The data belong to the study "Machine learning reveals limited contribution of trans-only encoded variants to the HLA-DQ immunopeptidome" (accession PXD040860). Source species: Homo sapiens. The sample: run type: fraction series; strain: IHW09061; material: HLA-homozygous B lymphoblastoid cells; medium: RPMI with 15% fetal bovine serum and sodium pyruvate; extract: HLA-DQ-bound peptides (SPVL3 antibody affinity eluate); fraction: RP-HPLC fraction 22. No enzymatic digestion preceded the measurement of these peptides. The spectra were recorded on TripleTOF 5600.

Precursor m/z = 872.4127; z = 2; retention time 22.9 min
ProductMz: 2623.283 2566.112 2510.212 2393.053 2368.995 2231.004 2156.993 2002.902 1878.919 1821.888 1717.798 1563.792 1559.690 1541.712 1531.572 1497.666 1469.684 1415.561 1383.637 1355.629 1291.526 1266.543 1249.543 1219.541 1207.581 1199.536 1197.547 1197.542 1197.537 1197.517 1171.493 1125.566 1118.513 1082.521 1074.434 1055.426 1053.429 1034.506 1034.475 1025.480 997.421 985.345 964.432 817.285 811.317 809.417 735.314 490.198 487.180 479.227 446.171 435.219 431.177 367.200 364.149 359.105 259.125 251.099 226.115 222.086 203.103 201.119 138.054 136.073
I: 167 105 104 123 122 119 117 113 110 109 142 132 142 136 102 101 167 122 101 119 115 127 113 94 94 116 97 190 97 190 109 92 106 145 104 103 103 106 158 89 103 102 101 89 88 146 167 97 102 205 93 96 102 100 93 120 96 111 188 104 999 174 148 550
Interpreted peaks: 136.07 immonium Y | 201.12 b2 | 203.10 y2 | 364.15 int TFD | 446.17 int WGDS | 1025.48 b8 | 1082.52 b9 | 1118.51 y11 | 1197.54 b10 | 1266.54 b11-18 | 1355.63 a12 | 1383.64 b12 | 1541.71 b14
Peptide: VTFDYRGWGDSVGTPS
Posterior probability: 90%
Mods: none
Formula: C78H110N20O26
Precursor mass error: +11.9 ppm
Explained intensity: 32%
Cleavages seen: 7 of 15
From protein: Lysophosphatidylserine lipase ABHD12 (ABHD12, Q8N2K0)
Taxon: Homo sapiens
Precursor neutral mass: 1742.811 Da
Residues whose order the peaks leave open: V1-T2, F3-Y5, R6-W8, S11-V12, G13-T14, P15-S16